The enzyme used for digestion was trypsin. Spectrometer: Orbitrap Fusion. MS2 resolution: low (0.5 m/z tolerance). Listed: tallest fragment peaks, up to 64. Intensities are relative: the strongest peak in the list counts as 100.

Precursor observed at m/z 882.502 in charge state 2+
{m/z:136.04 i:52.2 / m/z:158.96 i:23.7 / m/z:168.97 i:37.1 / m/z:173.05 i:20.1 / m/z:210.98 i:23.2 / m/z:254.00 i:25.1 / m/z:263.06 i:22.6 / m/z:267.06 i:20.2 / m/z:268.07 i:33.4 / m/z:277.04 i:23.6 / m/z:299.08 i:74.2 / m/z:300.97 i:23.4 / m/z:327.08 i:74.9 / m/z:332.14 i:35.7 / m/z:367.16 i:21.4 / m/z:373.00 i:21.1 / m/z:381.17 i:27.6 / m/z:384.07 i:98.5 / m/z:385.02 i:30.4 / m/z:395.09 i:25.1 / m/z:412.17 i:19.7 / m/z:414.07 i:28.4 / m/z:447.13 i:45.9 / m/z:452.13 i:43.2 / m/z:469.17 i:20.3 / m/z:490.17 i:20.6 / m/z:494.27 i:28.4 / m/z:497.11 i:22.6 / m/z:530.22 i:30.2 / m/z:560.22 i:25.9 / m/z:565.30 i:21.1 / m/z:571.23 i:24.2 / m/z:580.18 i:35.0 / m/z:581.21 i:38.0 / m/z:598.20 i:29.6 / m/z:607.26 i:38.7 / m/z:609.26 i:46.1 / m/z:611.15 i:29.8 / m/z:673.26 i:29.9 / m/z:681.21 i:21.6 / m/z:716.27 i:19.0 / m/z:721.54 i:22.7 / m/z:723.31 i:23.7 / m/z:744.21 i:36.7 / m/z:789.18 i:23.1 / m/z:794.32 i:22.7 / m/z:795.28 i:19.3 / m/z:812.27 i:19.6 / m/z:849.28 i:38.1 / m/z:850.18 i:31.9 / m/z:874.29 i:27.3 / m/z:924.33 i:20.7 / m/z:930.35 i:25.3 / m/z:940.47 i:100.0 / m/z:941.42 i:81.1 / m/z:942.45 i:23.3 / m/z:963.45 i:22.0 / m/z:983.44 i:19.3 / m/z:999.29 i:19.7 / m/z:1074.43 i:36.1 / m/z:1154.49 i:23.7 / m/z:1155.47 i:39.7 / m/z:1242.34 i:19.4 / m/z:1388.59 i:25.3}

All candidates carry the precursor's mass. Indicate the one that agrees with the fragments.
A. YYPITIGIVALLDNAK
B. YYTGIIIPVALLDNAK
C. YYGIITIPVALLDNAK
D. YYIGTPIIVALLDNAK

Answer: C
A count of matched b and y ions gives 6 for A, 8 for B, 10 for C and 8 for D.

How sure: 99%
Ions assigned:
- 332.14: y(3)
- 447.13: y(4)
- 560.22: y(5)
- 673.26: y(6)
- 744.21: y(7)
- 940.47: y(9)
- 1154.49: y(11)
- 327.08: b(2)
- 384.07: b(3)
- 497.11: b(4)
- 299.08: a(2)
- 469.17: a(4)
- 385.02: b(3) iso1